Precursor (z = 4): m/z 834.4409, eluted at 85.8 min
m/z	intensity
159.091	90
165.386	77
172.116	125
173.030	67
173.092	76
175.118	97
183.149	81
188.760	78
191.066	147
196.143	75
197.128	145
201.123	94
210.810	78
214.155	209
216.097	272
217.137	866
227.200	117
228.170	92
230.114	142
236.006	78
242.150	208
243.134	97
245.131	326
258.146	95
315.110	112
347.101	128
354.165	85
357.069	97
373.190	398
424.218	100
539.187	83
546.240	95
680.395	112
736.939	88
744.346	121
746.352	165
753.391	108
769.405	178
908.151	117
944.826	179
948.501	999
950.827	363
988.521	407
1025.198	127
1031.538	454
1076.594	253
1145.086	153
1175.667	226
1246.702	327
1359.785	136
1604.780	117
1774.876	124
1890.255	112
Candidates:
- MLQIEEEFVQRIC[+57.0215]ADIIAVKPDLVFTEK | 90%
Calculated monoisotopic mass: 3333.7353 Da | Precursor error: -0.2 ppm | Bond coverage: 8 of 27 | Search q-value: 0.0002 | From protein: T-complex protein 1 subunit gamma (CCT3, P48605) | Stretches of unproven order: M1-L2, I4-D15, P21-K28
Assignments:
| m/z | ion |
|---|---|
| 214.16 | int LQ-CO |
| 217.14 | a2 |
| 228.17 | int VK |
| 242.15 | int LQ |
| 243.13 | int IE |
| 245.13 | b2 |
| 258.15 | y2-H2O |
| 347.10 | int C[+57.0215]AD |
| 373.19 | b3 |
| 680.40 | y12²⁺ |
| 736.94 | y13²⁺ |
| 948.50 | y8 |
| 1076.59 | y9 |
| 1175.67 | y10 |
| 1246.70 | y11 |
| 1359.79 | y12 |

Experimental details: The sample comes from Drosophila melanogaster. Experimental condition: material: ovary; extract: streptavidin-enriched biotinylated peptides. Enzyme used for proteolysis: trypsin. MS instrument: Orbitrap Eclipse | fragmentation: HCD.